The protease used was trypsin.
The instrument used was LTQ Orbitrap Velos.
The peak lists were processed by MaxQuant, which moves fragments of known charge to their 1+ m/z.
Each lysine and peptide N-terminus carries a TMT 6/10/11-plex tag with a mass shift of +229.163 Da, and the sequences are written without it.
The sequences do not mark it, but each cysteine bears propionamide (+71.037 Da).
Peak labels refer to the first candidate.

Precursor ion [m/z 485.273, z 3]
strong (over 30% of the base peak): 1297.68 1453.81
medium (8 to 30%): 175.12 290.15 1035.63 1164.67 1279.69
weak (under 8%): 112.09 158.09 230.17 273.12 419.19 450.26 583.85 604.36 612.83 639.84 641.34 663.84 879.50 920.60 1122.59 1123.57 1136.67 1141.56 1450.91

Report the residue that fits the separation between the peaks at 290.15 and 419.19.
For a gap of 129.04, the match is glutamate (E), with residue mass 129.04.

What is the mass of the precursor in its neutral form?
From (m/z − 1.00728) × 3 we get 1452.797 Da.

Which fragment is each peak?
y1 at 175.12, y2 at 290.15, y3 at 419.19, b2 at 450.26, b4 at 920.60, b5 at 1035.63, b6 at 1164.67, b7 at 1279.69, y1-NH3 at 158.09, y2-NH3 at 273.12, a6 at 1136.67, parent at 1453.81, Imm-R-NH3 at 112.09, tag ion at 230.17

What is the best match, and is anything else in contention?
GYLKDEDR
Reliability: 0.99
Runners-up: none

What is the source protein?
Long-chain-fatty-acid--CoA ligase 6 (Acsl6, Q91WC3), residues 518 to 525.

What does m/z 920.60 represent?
Ion: b4. m/z: 920.60. Corresponds to the first 4 residues (GYLK), charge 1+.

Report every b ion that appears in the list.
b2, b4, b5, b6 and b7.